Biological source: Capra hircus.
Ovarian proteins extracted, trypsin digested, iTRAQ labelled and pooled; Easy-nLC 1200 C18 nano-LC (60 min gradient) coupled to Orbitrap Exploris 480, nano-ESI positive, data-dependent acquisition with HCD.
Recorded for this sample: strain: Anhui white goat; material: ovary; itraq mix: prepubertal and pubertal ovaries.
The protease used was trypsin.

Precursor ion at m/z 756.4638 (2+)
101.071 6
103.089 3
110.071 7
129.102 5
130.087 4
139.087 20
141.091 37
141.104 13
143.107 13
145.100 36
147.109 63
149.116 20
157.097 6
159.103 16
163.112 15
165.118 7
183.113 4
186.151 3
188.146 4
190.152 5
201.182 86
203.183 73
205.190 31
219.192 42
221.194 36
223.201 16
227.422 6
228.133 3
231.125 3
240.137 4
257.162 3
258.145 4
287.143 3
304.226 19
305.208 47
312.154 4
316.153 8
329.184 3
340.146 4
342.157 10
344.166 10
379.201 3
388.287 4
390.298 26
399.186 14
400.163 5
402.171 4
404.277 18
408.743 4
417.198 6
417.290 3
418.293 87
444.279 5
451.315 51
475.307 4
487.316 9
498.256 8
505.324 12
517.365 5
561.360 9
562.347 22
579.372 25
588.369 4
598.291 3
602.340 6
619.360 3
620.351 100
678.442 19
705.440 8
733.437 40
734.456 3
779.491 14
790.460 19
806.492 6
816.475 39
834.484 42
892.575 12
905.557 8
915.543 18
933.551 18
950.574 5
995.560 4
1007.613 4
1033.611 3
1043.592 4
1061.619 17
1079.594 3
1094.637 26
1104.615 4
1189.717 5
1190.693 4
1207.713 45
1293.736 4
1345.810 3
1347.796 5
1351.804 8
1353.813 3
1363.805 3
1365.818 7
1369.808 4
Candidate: [iTRAQ8plex]-ISDLTVQK[iTRAQ8plex]
Certainty: 99%
Formula: C53[13C]14H118N16[15N]2O20; Backbone bonds with an ion: 7 of 7; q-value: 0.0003; Precursor neutral mass: 1510.913 Da
Peak labels: y1 451.315; y2 579.372; y3 678.442; y4 779.491; y5 892.575; y6 1007.613; y7 1094.637; b1 418.293; b2 505.324; b3 620.351; b4 733.437; b5 834.484; b6 933.551; b7 1061.619; y2-18 561.360; y2-17 562.347; b2-18 487.316; b3-18 602.340; b5-18 816.475; b6-18 915.543; b7-18 1043.592; a1 390.298; a4 705.440; a5 806.492; a6 905.557; a7 1033.611; SDLT internal 417.198; imm Q 101.071